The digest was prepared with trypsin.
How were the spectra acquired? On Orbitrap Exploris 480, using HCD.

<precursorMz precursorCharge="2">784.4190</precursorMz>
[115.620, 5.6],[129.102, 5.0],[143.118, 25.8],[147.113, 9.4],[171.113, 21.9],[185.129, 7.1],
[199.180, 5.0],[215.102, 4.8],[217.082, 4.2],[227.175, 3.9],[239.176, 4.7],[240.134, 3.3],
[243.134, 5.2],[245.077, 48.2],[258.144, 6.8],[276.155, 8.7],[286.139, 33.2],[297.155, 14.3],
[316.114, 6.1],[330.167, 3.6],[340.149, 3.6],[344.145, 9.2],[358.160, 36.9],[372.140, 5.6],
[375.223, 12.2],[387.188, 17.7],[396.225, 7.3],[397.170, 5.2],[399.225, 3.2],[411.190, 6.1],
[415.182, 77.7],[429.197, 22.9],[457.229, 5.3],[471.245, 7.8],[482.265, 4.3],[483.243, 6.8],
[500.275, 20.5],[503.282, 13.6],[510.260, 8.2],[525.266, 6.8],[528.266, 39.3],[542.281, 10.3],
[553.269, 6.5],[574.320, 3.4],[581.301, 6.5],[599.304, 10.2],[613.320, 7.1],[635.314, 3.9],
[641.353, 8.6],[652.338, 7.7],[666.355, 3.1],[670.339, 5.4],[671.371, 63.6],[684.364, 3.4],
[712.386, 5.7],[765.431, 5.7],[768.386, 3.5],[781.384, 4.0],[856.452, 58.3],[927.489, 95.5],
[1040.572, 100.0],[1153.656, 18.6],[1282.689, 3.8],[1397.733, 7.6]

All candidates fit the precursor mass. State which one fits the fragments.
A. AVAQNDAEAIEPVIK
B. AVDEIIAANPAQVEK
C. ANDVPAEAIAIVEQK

The answer is AVDEIIAANPAQVEK, option B. Matched fragment ions of the b and y series: 3 for A, 18 for B and 2 for C.

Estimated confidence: 99%
Peaks accounted for: y1-H2O = 129.10; a2 = 143.12; y1 = 147.11; b2 = 171.11; int(IA) = 185.13; int(II-CO) = 199.18; int(VD) = 215.10; int(DE-CO) = 217.08; int(II) = 227.18; int(EI) = 243.13; int(DE) = 245.08; a3 = 258.14; y2 = 276.16; b3 = 286.14; int(PAQ) = 297.16; int(DEI-H2O) = 340.15; int(VDE) = 344.15; int(DEI) = 358.16; y3 = 375.22; a4 = 387.19; int(PAQV) = 396.23; b4-H2O = 397.17; b4 = 415.18; int(VDEI) = 457.23; int(DEII) = 471.25; y4 = 503.28; b5-H2O = 510.26; int(PAQVE) = 525.27; b5 = 528.27; y5 = 574.32; b6 = 641.35; y6 = 671.37; b7 = 712.39; y7-NH3 = 768.39; y8 = 856.45; y9 = 927.49; y10 = 1040.57; y11 = 1153.66; y12 = 1282.69; y13 = 1397.73